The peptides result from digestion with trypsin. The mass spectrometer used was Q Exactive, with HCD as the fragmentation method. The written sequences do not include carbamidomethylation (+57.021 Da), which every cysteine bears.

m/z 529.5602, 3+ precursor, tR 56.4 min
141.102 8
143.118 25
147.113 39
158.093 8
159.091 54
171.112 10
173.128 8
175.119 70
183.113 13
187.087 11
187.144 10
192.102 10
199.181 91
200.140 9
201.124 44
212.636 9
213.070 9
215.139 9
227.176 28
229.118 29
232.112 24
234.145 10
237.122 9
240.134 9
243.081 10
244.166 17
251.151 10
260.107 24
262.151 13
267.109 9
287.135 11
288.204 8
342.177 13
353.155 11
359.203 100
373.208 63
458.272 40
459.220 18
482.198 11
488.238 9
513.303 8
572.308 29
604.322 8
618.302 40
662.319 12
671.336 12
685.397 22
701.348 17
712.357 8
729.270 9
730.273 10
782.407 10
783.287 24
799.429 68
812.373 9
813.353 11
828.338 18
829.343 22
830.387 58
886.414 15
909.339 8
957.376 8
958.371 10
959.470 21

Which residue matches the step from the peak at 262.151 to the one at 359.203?
For a gap of 97.052, the match is proline (P), with residue mass 97.053.

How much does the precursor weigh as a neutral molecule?
1585.659 Da, i.e. (m/z − 1.00728) × 3.

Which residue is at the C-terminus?
Arginine [R].

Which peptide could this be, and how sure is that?
TNHEADDWCVPSR
Confidence in the match: 99%

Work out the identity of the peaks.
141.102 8 unknown
143.118 25 unknown
147.113 39 unknown
158.093 8 y1-17
159.091 54 immonium W
171.112 10 unknown
173.128 8 unknown
175.119 70 y1
183.113 13 unknown
187.087 11 unknown
187.144 10 unknown
192.102 10 unknown
199.181 91 unknown
200.140 9 unknown
201.124 44 unknown
212.636 9 unknown
213.070 9 unknown
215.139 9 unknown
227.176 28 unknown
229.118 29 unknown
232.112 24 unknown
234.145 10 unknown
237.122 9 unknown
240.134 9 unknown
243.081 10 unknown
244.166 17 unknown
251.151 10 unknown
260.107 24 unknown
262.151 13 y2
267.109 9 unknown
287.135 11 unknown
288.204 8 unknown
342.177 13 y3-17
353.155 11 b3
359.203 100 y3
373.208 63 unknown
458.272 40 y4
459.220 18 unknown
482.198 11 b4
488.238 9 unknown
513.303 8 unknown
572.308 29 unknown
604.322 8 unknown
618.302 40 y5
662.319 12 unknown
671.336 12 unknown
685.397 22 unknown
701.348 17 unknown
712.357 8 unknown
729.270 9 unknown
730.273 10 unknown
782.407 10 unknown
783.287 24 b7
799.429 68 unknown
812.373 9 unknown
813.353 11 unknown
828.338 18 unknown
829.343 22 unknown
830.387 58 unknown
886.414 15 unknown
909.339 8 unknown
957.376 8 unknown
958.371 10 unknown
959.470 21 unknown